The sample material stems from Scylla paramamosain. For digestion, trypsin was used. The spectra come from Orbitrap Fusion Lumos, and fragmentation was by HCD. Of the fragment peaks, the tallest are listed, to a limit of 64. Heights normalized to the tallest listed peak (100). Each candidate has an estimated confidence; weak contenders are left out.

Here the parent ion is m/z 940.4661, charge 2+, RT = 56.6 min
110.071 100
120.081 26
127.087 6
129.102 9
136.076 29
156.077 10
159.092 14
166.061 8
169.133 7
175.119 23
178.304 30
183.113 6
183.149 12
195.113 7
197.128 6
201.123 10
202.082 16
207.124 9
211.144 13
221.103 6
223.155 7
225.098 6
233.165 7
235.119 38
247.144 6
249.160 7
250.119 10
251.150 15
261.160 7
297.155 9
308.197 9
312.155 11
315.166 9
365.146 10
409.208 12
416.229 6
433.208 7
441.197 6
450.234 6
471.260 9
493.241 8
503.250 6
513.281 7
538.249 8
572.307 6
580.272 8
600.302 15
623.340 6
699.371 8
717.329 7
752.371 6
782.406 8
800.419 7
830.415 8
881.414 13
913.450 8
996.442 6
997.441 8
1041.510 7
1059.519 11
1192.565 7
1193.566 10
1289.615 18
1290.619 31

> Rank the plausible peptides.
LSNYLPPVDELYWDR - 99%

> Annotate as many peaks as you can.
175.12 is y1, 752.37 is y5, 881.41 is y6, 996.44 is y7, 1192.57 is y9, 1289.62 is y10, 201.12 is b2, 315.17 is b3, 183.11 is b2-H2O, 297.16 is b3-H2O, 136.08 is imm(Y), 159.09 is imm(W), 1193.57 is y9 isotope

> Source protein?
Tyrosinase copper-binding domain-containing protein (O3P69_004988, A0AAW0UDF1), residues 249 to 263; it is shared, with other genes numbering 2.

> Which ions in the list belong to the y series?
y1, y5, y6, y7, y9 and y10.

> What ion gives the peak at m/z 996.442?
mz=996.442; ion=y7; description=the last 7 residues (DELYWDR), charge 1+